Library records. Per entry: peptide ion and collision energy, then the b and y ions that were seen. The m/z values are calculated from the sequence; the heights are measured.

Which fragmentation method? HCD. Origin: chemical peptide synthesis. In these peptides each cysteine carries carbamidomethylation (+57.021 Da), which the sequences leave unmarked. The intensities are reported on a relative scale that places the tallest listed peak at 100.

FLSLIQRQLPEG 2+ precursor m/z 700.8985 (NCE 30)
205.082,4% [y2]; 261.160,22% [b2]; 302.135,100% [y3]; 348.192,14% [b3]; 415.219,5% [y4]; 461.276,5% [b4]
493.793,5% [b8++]; 550.335,2% [b9++]; 574.360,1% [b5]; 699.378,9% [y6]; 827.437,23% [y7]; 858.520,5% [b7]
940.521,21% [y8]; 986.578,13% [b8]; 1053.605,9% [y9]; 1099.662,59% [b9]; 1140.637,35% [y10]; 1253.721,1% [y11]

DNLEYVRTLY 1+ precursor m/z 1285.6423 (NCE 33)
230.077,23% [b2]; 295.165,1% [y2]; 343.161,25% [b3]; 396.213,1% [y3]; 472.204,46% [b4]; 552.314,10% [y4]
635.267,23% [b5]; 651.382,9% [y5]; 734.336,8% [b6]; 814.446,36% [y6]; 890.437,23% [b7]; 943.488,4% [y7]
991.484,8% [b8]; 1056.572,5% [y8]; 1104.568,11% [b9]; 1170.615,100% [y9]

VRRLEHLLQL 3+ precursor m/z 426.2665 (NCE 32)
132.102,15% [y1]; 260.160,2% [y2]; 327.706,20% [b5++]; 396.235,100% [b6++]; 412.278,1% [b3]; 452.777,96% [b7++]
509.319,51% [b8++]; 525.362,1% [b4]; 573.349,18% [b9++]; 654.405,3% [b5]; 791.464,5% [b6]; 904.548,1% [b7]

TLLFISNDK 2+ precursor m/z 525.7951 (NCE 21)
215.139,80% [b2]; 328.223,28% [b3]; 376.183,3% [y3]; 418.729,19% [y7++]; 463.215,17% [y4]; 475.292,10% [b4]
576.299,28% [y5]; 588.376,4% [b5]; 723.367,58% [y6]; 836.451,100% [y7]; 949.535,1% [y8]

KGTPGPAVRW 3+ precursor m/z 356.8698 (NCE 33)
186.124,12% [b2]; 205.097,5% [y1]; 266.156,1% [y4++]; 287.171,50% [b3]; 314.682,32% [y5++]; 361.198,13% [y2]
441.246,48% [b5]; 460.267,45% [y3]; 531.304,100% [y4]; 628.357,31% [y5]; 685.378,9% [y6]

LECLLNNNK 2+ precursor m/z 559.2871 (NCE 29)
147.113,4% [y1]; 243.134,61% [b2]; 261.156,9% [y2]; 375.199,14% [y3]; 403.165,44% [b3]; 438.224,32% [y7++]
489.242,52% [y4]; 502.745,4% [y8++]; 516.249,10% [b4]; 602.326,71% [y5]; 629.333,3% [b5]; 715.410,43% [y6]
857.419,2% [b7]; 875.440,100% [y7]; 1004.483,17% [y8]

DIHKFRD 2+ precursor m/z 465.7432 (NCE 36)
134.045,3% [y1]; 290.146,4% [y2]; 351.688,100% [y5++]; 366.177,3% [b3]; 399.224,2% [b6++]; 408.230,15% [y6++]
437.214,35% [y3]; 494.272,1% [b4]; 565.309,71% [y4]; 702.368,29% [y5]

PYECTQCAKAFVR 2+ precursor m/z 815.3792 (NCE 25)
175.119,47% [y1]; 261.123,73% [b2]; 274.187,18% [y2]; 390.166,49% [b3]; 421.256,31% [y3]; 492.293,38% [y4]
550.197,33% [b4]; 620.800,34% [y10++]; 685.321,100% [y11++]; 691.425,17% [y6]; 766.853,80% [y12++]; 851.456,46% [y7]
979.514,46% [y8]; 1080.562,34% [y9]; 1138.466,22% [b9]; 1209.503,15% [b10]; 1240.593,57% [y10]; 1369.635,47% [y11]